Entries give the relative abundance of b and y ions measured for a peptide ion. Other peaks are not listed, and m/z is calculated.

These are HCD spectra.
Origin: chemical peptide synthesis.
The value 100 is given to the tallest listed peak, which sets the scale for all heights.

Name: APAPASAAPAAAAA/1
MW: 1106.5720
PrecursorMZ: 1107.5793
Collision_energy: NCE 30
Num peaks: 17
169.097 15 b2
240.134 33 b3
337.187 13 b4
408.224 12 b5
471.256 5 y6
495.256 83 b6
542.293 81 y7
566.293 100 b7
613.330 14 y8
637.330 32 b8
734.383 22 b9
805.420 30 b10
868.452 31 y11
876.457 27 b11
947.495 27 b12
1018.532 17 b13
1036.542 9 y13

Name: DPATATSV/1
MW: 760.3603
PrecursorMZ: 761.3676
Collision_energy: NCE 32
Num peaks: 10
205.118 15 y2
213.087 42 b2
284.124 100 b3
306.166 20 y3
385.172 96 b4
456.209 54 b5
478.251 6 y5
557.257 49 b6
644.289 11 b7
646.341 6 y7

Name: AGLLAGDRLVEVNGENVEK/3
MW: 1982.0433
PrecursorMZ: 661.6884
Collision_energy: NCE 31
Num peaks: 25
129.066 3 b2
147.113 9 y1
242.150 48 b3
276.155 13 y2
355.234 9 b4
375.224 4 y3
426.271 4 b5
489.267 8 y4
618.309 1 y5
675.331 11 y6
693.373 7 y12++
750.886 3 y13++
754.421 4 b8
779.397 52 y14++
789.374 19 y7
814.916 100 y15++
854.455 7 b17++
867.505 5 b9
871.458 51 y16++
888.442 9 y8
956.510 5 y18++
966.573 4 b10
1017.485 8 y9
1095.616 9 b11
1116.553 1 y10

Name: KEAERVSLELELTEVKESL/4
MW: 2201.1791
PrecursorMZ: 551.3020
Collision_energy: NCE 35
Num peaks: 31
132.102 27 y1
219.134 10 y2
258.145 5 b2
288.174 2 y5++
307.666 1 b5++
348.177 2 y3
400.717 3 b7++
403.219 7 y7++
457.259 13 b8++
476.271 39 y4
500.275 8 b13+++
521.780 77 b9++
543.289 6 b14+++
575.340 46 y5
578.322 74 b10++
614.326 2 b5
625.342 3 y16+++
642.843 100 b11++
691.035 3 b18+++
699.385 17 b12++
704.383 29 y6
713.394 5 b6
749.909 4 b13++
800.426 3 b7
805.430 29 y7
814.430 3 b14++
913.510 5 b8
918.514 3 y8
1042.553 16 b9
1155.637 7 b10
1284.679 6 b11

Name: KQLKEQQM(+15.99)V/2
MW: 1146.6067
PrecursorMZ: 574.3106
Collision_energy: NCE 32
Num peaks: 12
257.161 27 b2
265.122 89 y2
370.245 76 b3
393.180 18 y3
442.253 20 b7++
498.340 33 b4
515.771 51 b8++
755.441 44 b6
778.376 58 y6
883.500 67 b7
891.460 100 y7
1019.519 40 y8

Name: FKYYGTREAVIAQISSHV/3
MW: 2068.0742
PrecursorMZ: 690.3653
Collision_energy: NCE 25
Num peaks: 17
255.145 10 y2
276.171 35 b2
429.209 10 y4
439.234 10 b3
542.293 10 y5
558.777 6 b9++
602.297 3 b4
608.311 19 b10++
664.854 19 b11++
670.352 10 y6
700.372 13 b12++
734.399 16 y14++
741.389 19 y7
764.401 10 b13++
815.931 26 y15++
854.473 10 y8
897.463 100 y16++

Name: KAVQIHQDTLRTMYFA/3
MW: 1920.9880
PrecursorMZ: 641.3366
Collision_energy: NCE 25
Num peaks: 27
200.139 2 b2
237.123 39 y2
299.208 2 b3
339.208 6 b6++
400.187 4 y3
403.238 10 b7++
460.751 9 b8++
511.275 4 b9++
540.350 3 b5
567.817 1 b10++
623.300 4 y10++
645.867 3 b11++
677.409 9 b6
691.830 6 y11++
696.391 2 b12++
748.372 3 y12++
761.912 25 b13++
788.376 2 y6
812.401 4 y13++
843.443 100 b14++
861.935 14 y14++
897.454 29 y15++
901.460 4 y7
916.977 25 b15++
1002.508 5 y8
1117.535 5 y9
1245.593 4 y10

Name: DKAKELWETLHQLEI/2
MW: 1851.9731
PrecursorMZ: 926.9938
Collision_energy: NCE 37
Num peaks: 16
244.129 70 b2
315.166 100 b3
443.261 36 b4
572.304 33 b5
639.346 80 y5
676.354 46 b11++
685.388 64 b6
740.383 66 b12++
853.478 23 y7
861.446 25 b14++
871.467 26 b7
982.520 21 y8
1000.510 21 b8
1101.557 24 b9
1168.600 20 y9
1214.642 45 b10

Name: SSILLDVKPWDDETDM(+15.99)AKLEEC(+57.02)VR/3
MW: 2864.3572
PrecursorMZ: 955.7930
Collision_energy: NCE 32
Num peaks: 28
175.071 7 b2
175.119 18 y1
288.155 84 b3
401.239 50 b4
434.218 14 y3
467.245 11 y7++
502.763 7 y8++
514.324 13 b5
563.261 24 y4
576.281 12 y9++
629.350 18 b6
633.794 4 y10++
684.318 8 y11++
692.303 35 y5
728.419 11 b7
748.840 5 y12++
805.387 57 y6
863.867 5 y14++
933.482 28 y7
1004.519 24 y8
1005.433 100 y16++
1069.480 35 y17++
1087.538 26 b19++
1119.014 18 y18++
1151.555 7 y9
1176.528 16 y19++
1233.070 16 y20++
1611.699 6 y13